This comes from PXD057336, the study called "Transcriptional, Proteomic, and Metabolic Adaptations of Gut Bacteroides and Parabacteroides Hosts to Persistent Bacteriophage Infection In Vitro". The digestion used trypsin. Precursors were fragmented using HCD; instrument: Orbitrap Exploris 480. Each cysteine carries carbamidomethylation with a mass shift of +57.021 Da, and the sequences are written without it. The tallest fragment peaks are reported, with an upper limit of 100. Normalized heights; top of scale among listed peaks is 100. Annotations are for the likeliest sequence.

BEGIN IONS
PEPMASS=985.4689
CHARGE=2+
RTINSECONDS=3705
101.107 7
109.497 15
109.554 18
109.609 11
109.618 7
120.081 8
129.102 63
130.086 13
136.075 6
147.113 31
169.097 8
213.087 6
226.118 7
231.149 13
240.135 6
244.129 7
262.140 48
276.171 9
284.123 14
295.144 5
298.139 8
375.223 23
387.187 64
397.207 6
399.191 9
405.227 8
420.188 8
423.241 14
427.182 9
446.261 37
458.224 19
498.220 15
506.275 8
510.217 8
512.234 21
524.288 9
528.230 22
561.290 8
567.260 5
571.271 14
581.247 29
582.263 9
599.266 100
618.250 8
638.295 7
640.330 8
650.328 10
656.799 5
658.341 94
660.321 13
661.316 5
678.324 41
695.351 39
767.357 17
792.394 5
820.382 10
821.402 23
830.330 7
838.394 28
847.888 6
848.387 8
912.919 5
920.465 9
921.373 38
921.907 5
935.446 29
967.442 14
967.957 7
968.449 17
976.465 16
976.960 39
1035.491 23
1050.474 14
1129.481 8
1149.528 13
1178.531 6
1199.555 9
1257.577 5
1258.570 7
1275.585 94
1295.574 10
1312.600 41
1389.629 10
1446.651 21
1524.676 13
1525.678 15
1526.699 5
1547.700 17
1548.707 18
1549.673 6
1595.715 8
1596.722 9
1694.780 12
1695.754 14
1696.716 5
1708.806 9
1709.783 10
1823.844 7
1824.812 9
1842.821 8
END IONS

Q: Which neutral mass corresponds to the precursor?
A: 1968.923 Da, obtained as 2 × (m/z − 1.00728).

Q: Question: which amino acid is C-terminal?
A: Lysine (K).

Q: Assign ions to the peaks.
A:
  147.113 y1
  262.140 y2
  375.223 y3
  446.261 y4
  561.290 y5
  658.341 y6
  821.402 y7
  935.446 y8
  1050.474 y9
  1178.531 y10
  1275.585 y11
  638.295 y11 2+
  1389.629 y12
  1446.651 y13
  1547.700 y14
  1694.780 y15
  847.888 y15 2+
  276.171 b2
  423.241 b3
  524.288 b4
  695.351 b6
  920.465 b8
  1035.491 b9
  1149.528 b10
  1312.600 b11
  656.799 b11 2+
  1524.676 b13
  1595.715 b14
  1708.806 b15
  129.102 y1-H2O
  130.086 y1-NH3
  244.129 y2-H2O
  640.330 y6-H2O
  1257.577 y11-H2O
  1258.570 y11-NH3
  1824.812 y16-NH3
  405.227 b3-H2O
  506.275 b4-H2O
  678.324 b6-NH3
  1295.574 b11-NH3
  101.107 a1
  976.465 parent-H2O 2+
  976.960 parent-NH3 2+
  213.087 internal-PD
  226.118 internal-PQ
  284.123 internal-PDA
  295.144 internal-FF
  397.207 internal-PDAL
  420.188 internal-FTGN
  512.234 internal-PDALD
  618.250 internal-PQDNY
  120.081 imm(F)
  136.075 imm(Y)
  848.387 y15 2+ isotope
  1525.678 b13 isotope
  1548.707 y14 isotope
  1596.722 b14 isotope

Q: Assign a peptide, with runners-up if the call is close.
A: KFFTGNPQDNYPDALDK (confident, 99%)

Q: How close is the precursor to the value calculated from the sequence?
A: m/z calculated: 985.4682. Resulting error: +0.8 ppm.